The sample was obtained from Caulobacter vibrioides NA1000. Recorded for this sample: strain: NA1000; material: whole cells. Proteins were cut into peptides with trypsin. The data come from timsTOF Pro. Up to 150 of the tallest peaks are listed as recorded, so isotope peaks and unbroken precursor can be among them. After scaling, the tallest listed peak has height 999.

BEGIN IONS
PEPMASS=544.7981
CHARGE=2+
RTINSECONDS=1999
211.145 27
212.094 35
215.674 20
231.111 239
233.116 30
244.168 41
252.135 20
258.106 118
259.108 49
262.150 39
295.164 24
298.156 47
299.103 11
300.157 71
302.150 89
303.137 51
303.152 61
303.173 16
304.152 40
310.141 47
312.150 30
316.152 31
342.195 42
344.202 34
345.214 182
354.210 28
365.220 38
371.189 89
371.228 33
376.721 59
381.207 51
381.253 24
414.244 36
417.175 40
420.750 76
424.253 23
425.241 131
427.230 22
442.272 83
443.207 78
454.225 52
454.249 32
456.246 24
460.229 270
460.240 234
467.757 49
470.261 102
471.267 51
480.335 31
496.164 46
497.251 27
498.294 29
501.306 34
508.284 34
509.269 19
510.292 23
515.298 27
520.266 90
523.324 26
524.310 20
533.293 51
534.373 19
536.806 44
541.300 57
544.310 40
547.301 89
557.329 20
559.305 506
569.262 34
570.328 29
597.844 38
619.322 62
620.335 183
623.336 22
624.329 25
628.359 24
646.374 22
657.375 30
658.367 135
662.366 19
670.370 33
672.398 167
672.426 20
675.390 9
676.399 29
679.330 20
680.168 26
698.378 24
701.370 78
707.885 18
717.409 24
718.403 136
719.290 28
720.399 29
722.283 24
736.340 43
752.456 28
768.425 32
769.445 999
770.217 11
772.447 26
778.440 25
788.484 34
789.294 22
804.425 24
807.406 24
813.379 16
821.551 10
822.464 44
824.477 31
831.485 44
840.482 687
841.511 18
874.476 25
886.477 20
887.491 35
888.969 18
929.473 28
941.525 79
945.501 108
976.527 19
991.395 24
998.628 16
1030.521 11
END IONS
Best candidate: FTAPLVDTPK
How sure: fairly high
Modifications: none
Matched intensity: 46%
Bond coverage: 8 of 9
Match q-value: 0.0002
Taxon: Caulobacter vibrioides
Precursor neutral mass: 1087.582 Da
Stretches of unproven order: P9-K10
Peak identities:
y7: 769.445
y8: 840.482
y5: 559.305
b2-H2O: 231.111
y4: 460.240
y3: 345.214
y6: 672.398
internal PLVD: 425.241
b3-H2O: 302.150
y9: 941.525
y4-NH3: 443.207
y8 2+: 420.750
y5-H2O: 541.300
y8-H2O: 822.464
y2: 244.168
internal VDT: 316.152
internal PL: 211.145
internal PLVDTP: 623.336